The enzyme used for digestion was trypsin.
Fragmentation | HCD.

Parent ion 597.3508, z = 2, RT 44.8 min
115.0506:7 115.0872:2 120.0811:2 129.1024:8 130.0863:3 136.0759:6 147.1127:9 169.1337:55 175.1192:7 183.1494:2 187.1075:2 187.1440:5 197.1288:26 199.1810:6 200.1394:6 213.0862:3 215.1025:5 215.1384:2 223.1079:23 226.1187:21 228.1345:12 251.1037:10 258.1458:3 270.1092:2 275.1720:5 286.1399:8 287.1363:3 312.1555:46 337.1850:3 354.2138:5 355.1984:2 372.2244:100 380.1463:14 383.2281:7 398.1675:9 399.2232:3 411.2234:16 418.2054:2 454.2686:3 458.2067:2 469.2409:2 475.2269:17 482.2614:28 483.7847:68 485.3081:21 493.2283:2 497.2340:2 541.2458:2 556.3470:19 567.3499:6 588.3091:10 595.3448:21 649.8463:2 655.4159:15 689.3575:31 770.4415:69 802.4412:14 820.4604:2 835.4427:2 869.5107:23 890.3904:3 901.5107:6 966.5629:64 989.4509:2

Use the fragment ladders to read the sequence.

The precursor's neutral mass is 1192.687 Da, given m/z 597.3508 and charge 2+.

y ladder as read from the C-terminus, with water plus a proton (19.018) as the base:
y1 147.1127: +128.0949 = K
y2 275.1720: +128.0593 = Q
y3 372.2244: +97.0524 = P
y4 485.3081: +113.0837 = L/I
y5 556.3470: +71.0389 = A
y6 655.4159: +99.0689 = V
y7 770.4415: +115.0256 = D
y8 869.5107: +99.0692 = V
y9 966.5629: +97.0522 = P
From the last y ion to the intact peptide (MH+): 227.13 = perhaps A + R, or L/I + N, or Q + V (order unknown)

b series (read from the N-terminus; start 1.007, a proton):
b 115.0506: +114.0433 = perhaps N, or G + G
b 228.1345: +113.0839 = L/I

Combined: [114.0433]LPVDVALPQK. These steps give only the mass of each gap. Any L could be I.

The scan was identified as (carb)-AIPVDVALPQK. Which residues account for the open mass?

114.0433 = (carb)-A (calculated 114.043)
Whole peptide: calculated 1192.682 Da, measured 1192.687.

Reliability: high, 99%
Ion assignments: 115.0506 (b1), 129.1024 (y1-H2O), 130.0863 (y1-NH3), 147.1127 (y1), 169.1337 (internal-PV-CO), 187.1075 (internal-VD-CO), 197.1288 (internal-PV), 200.1394 (a2), 215.1025 (internal-VD), 226.1187 (internal-PQ), 228.1345 (b2), 258.1458 (y2-NH3), 275.1720 (y2), 286.1399 (internal-DVA), 312.1555 (internal-PVD), 354.2138 (y3-H2O), 355.1984 (y3-NH3), 372.2244 (y3), 399.2232 (internal-DVAL), 411.2234 (internal-PVDV), 482.2614 (internal-PVDVA), 483.7847 (y9++), 485.3081 (y4), 556.3470 (y5), 595.3448 (internal-PVDVAL), 655.4159 (y6), 770.4415 (y7), 869.5107 (y8), 901.5107 (b9-H2O), 966.5629 (y9)